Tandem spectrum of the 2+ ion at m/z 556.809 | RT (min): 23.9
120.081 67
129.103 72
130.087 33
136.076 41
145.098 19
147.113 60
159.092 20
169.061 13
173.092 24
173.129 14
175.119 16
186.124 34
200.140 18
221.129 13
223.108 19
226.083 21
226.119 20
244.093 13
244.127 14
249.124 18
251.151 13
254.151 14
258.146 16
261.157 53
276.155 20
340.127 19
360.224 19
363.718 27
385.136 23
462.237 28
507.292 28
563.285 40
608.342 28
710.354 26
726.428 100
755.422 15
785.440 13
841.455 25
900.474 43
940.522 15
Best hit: ATVDPNINIR (80%)
Assignments: 726.428 = y6, 363.718 = y6++, 841.455 = y7, 173.092 = b2, 145.098 = a2, 175.119 = y1, 940.522 = y8, 254.151 = b3-H2O

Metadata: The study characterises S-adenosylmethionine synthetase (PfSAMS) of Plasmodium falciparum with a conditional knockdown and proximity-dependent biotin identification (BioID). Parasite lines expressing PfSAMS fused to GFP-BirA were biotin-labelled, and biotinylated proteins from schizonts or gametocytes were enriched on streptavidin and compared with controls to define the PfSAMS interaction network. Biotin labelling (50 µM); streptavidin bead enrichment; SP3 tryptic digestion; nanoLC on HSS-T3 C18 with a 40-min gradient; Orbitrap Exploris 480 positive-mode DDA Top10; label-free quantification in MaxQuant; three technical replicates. Recorded for this sample: organism: Plasmodium falciparum; strain: NF54; extract: streptavidin pull-down of biotinylated proteins; method: nanoLC-MS/MS Orbitrap Exploris 480 DDA positive mode. The digest was prepared with trypsin. Spectra were acquired by HCD fragmentation.